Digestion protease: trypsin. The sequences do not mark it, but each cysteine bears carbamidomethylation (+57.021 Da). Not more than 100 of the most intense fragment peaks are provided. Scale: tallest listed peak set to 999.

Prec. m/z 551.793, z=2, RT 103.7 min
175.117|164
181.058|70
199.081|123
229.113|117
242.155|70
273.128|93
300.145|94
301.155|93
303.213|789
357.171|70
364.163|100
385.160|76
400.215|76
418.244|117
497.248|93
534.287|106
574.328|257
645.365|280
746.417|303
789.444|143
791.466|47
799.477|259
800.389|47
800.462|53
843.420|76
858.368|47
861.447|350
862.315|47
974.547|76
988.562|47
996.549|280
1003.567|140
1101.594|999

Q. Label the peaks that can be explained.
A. 175.117 = y1 +R, 303.213 = y2 +K, 418.244 = y3 +N[Deamidated], 574.328 = y5 +GV, 645.365 = y6 +A, 746.417 = y7 +T, 861.447 = y8 +D, 357.171 = b4, 800.389 = b9, 843.420 = y8-H2O, 400.215 = GVN[Deamidated]K internal

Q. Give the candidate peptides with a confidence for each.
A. GALDTAGVN[Deamidated]KR [very high]